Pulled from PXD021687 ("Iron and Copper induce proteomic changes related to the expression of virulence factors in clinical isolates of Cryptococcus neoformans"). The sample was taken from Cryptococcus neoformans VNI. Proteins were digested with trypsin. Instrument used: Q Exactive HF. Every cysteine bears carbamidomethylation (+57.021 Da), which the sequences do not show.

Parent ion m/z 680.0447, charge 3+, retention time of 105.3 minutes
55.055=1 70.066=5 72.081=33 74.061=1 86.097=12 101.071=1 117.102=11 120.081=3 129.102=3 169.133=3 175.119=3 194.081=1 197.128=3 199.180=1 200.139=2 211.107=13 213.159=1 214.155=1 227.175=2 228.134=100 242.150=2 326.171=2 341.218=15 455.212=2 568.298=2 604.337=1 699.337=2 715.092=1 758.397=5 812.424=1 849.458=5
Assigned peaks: 228.134 [b2] | 72.081 [imm V] | 341.218 [b3] | 211.107 [b2-NH3] | 86.097 [imm L/I] | 758.397 [y6] | 849.458 [y14^2+] | 70.066 [imm P] | 175.119 [y1] | 169.133 [internal PV-CO] | 197.128 [internal PV] | 200.139 [a2] | 455.212 [internal PVEE] | 568.298 [internal PVEEL] | 326.171 [internal PVE] | 242.150 [internal QI] | 699.337 [internal PVEELM] | 214.155 [internal QI-CO] | 101.071 [imm Q] | 604.337 [y15^3+]
Peptide: VQIPVEELMLKPNQMIR 0.90
Modified residues: none | Molecular formula: C90H156N24O25S2 | Theoretical neutral mass: 2037.1115 Da | Mass error: +0.4 ppm | Matched intensity: 89% | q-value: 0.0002 | Species: Cryptococcus neoformans | Measured neutral mass: 2037.112 Da